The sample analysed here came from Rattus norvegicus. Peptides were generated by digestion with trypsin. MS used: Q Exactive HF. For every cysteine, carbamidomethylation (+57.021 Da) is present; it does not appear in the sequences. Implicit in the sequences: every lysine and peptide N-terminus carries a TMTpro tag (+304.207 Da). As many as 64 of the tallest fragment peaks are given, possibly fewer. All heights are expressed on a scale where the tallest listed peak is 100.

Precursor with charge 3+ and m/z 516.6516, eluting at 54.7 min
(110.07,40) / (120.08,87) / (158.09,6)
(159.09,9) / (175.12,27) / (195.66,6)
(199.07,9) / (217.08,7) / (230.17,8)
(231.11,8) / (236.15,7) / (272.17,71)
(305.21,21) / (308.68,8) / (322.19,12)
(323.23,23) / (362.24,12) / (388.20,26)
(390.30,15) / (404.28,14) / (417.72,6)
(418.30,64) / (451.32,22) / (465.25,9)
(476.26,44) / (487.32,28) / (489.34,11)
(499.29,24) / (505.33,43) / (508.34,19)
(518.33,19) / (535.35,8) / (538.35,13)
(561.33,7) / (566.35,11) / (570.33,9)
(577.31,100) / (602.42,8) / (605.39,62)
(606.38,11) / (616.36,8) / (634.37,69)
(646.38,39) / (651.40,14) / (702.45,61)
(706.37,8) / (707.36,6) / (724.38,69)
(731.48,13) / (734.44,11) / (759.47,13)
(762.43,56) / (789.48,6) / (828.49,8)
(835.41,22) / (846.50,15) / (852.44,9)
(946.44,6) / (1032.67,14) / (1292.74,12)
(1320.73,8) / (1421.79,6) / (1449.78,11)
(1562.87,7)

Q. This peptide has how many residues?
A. A total of 9 residues.

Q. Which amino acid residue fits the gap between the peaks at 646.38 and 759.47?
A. The match is leucine or isoleucine (L/I): gap 113.09, residue mass 113.08.

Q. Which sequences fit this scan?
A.
  VNQLSPPGK	secure

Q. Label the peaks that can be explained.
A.
- tag ion, 305.21
- b1, 404.28
- y1, 451.32
- y2, 508.34
- b2, 518.33
- y3, 605.39
- b3, 646.38
- y4, 702.45
- b4, 759.47
- y5, 789.48
- b5-H2O, 828.49
- b5, 846.50

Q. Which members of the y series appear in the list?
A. y1, y2, y3, y4 and y5.

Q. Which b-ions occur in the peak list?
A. b1, b2, b3, b4 and b5.